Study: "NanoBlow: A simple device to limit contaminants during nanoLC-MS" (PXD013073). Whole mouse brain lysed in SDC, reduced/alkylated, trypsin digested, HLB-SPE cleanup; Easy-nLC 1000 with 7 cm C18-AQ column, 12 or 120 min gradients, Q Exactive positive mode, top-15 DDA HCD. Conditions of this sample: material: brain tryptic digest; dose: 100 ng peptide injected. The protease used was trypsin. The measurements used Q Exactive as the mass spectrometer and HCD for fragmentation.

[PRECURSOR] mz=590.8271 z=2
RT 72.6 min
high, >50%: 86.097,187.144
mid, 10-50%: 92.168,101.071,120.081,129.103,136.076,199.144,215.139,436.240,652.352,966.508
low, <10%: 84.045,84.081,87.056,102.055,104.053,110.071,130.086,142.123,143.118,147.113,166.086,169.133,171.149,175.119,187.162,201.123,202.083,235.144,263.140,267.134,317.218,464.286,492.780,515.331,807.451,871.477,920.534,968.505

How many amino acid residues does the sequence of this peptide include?
11 residues long.

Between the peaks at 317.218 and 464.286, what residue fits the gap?
The step is 147.068; phenylalanine (F) has residue mass 147.068 and matches it.

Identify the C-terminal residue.
K, that is, lysine.

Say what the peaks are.
147.11,y1
317.22,y3
464.29,y4
652.35,y6
966.51,y9
215.14,b2
129.10,y1-H2O
130.09,y1-NH3
187.14,a2
201.12,int(IS)
202.08,int(SN)
84.08,imm(K-NH3)
86.10,imm(L/I)
87.06,imm(N)
104.05,imm(M)
120.08,imm(F)

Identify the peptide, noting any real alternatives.
TISNLGMFGIK
ID confidence: very high, 99%

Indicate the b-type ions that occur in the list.
b2.

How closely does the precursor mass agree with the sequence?
By calculation the m/z is 590.8234, which means an error of +6.3 ppm.